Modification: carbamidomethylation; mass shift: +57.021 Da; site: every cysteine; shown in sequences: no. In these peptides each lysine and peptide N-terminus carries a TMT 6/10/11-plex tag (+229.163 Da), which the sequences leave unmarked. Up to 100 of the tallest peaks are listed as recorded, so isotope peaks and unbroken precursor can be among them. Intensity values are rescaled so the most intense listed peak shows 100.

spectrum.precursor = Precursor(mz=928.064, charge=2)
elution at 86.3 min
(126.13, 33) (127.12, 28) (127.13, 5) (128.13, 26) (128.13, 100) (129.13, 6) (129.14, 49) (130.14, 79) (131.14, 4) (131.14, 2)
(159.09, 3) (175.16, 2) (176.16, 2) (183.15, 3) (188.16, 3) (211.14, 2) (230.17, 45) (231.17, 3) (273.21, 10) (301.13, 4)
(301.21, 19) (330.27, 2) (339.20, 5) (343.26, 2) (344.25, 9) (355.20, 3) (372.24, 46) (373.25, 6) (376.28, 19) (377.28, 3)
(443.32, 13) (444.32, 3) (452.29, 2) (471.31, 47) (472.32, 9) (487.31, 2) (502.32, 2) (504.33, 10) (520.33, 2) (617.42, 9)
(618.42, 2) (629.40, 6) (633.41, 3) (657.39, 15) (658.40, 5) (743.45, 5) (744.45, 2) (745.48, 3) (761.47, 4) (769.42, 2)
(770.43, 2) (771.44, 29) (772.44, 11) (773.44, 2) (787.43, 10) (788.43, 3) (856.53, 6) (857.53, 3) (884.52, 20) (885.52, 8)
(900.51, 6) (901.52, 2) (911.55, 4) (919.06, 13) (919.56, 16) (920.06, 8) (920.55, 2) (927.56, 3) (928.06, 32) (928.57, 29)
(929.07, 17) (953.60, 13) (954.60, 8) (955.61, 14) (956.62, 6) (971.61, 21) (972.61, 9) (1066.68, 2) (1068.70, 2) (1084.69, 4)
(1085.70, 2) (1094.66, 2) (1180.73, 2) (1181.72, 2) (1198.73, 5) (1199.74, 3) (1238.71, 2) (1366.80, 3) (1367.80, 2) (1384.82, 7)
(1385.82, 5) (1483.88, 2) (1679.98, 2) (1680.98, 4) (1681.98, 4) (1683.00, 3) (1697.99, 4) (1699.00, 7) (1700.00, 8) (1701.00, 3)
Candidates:
  AAVWNLP(+15.99)LQLQK | 50%
  anything else | 50%
Observed mass: 1854.113 Da
Fragment assignments:
126.13  tag reporter
127.12  tag reporter
127.13  tag reporter
128.13  tag reporter
128.13  tag reporter
129.13  tag reporter
129.14  tag reporter
130.14  tag reporter
131.14  tag reporter
131.14  tag reporter
159.09  imm(W)
230.17  tag ion
231.17  tag ion+i
273.21  a1
301.13  int(WN)
301.21  b1
344.25  a2
355.20  int(P(+15.99)LQ)
372.24  b2
373.25  b2+i
376.28  y1
377.28  y1+i
443.32  a3
444.32  a3+i
471.31  b3
472.32  b3+i
487.31  y2-NH3
504.33  y2
617.42  y3
618.42  y3+i
629.40  a4
657.39  b4
658.40  b4+i
743.45  a5
744.45  a5+i
745.48  y4
771.44  b5
772.44  b5+i
773.44  b5+2i
856.53  a6
857.53  a6+i
884.52  b6
885.52  b6+i
919.06  precursor-H2O^2
919.56  precursor-H2O^2+i
920.06  precursor-H2O^2+2i
920.55  precursor-H2O^2+3i
928.06  precursor^2
928.57  precursor^2+i
929.07  precursor^2+2i
971.61  y6
972.61  y6+i
1084.69  y7
1085.70  y7+i
1198.73  y8
1199.74  y8+i
1238.71  b9
1384.82  y9
1385.82  y9+i
1483.88  y10

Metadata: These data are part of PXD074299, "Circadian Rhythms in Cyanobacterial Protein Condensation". The sample comes from Synechococcus elongatus PCC 7942 = FACHB-805. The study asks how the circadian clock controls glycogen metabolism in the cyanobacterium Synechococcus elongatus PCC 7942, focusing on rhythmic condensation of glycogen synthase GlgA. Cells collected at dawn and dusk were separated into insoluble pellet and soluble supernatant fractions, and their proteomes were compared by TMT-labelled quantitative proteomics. Recorded for this sample: strain: PCC 7942; time: dusk; extract: soluble supernatant fraction. Proteins were proteolysed with trypsin. The mass spectrometer used was Orbitrap Fusion Lumos, with HCD as the fragmentation method.